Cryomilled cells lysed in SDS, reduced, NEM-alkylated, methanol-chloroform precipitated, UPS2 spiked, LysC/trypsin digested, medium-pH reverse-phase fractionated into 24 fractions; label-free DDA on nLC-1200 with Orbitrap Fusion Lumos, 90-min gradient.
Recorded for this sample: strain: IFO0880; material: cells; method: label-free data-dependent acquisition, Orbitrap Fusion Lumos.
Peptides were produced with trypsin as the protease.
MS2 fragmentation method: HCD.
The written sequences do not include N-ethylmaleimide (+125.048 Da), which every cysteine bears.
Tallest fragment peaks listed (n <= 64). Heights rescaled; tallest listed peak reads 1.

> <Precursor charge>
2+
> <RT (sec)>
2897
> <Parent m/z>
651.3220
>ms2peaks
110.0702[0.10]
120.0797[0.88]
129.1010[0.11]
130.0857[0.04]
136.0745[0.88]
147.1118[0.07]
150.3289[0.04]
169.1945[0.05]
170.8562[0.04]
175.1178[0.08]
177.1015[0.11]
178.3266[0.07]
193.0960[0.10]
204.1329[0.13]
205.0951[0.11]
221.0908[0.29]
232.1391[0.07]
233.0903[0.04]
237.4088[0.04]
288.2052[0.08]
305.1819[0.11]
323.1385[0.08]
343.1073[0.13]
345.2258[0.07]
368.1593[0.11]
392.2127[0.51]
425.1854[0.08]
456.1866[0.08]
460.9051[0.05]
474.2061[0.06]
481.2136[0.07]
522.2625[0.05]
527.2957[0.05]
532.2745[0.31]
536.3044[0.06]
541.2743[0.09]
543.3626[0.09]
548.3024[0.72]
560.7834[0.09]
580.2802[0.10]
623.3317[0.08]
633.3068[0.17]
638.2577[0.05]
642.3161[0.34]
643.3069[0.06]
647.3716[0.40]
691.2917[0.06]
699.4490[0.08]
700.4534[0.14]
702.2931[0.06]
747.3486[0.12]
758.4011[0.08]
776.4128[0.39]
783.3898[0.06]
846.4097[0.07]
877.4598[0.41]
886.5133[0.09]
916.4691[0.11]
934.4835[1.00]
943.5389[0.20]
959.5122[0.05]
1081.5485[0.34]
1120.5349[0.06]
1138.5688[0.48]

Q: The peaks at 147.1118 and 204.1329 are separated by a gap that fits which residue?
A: Observed 57.0211, residue mass 57.0215, matched to glycine (G).

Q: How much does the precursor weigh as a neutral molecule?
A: Result 1300.629 Da; calc: (m/z − 1.00728) × 2.

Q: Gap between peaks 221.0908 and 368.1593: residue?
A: The gap is 147.0685, which matches phenylalanine (F), residue mass 147.0684.

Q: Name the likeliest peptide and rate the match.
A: YGFGTEVGVSTGK, probability 99%

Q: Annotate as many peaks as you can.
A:
* 147.1118 = y1
* 204.1329 = y2
* 305.1819 = y3
* 392.2127 = y4
* 548.3024 = y6
* 647.3716 = y7
* 776.4128 = y8
* 877.4598 = y9
* 934.4835 = y10
* 1081.5485 = y11
* 541.2743 = y11²⁺
* 1138.5688 = y12
* 221.0908 = b2
* 368.1593 = b3
* 425.1854 = b4
* 129.1010 = y1-H2O
* 130.0857 = y1-NH3
* 758.4011 = y8-H2O
* 916.4691 = y10-H2O
* 532.2745 = y11-H2O²⁺
* 560.7834 = y12-H2O²⁺
* 193.0960 = a2
* 642.3161 = precursor-H2O²⁺
* 177.1015 = internal GF-CO
* 205.0951 = internal GF
* 120.0797 = F immonium
* 136.0745 = Y immonium

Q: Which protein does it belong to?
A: glutamate-5-semialdehyde dehydrogenase (Rt10032_c06g3001, A0A511KHQ6, Rhodotorula toruloides), residues 1283 to 1295 (other genes whose proteins hold it: 2).

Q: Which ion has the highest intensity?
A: Peak m/z 934.4835 -> y10: the last 10 residues (GTEVGVSTGK), charge 1+.

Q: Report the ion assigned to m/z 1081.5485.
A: The m/z 1081.5485 peak is y11, meaning the last 11 residues (FGTEVGVSTGK), charge 1+.

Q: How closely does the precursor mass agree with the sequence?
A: With a calculated m/z of 651.3222, the error comes to -0.4 ppm.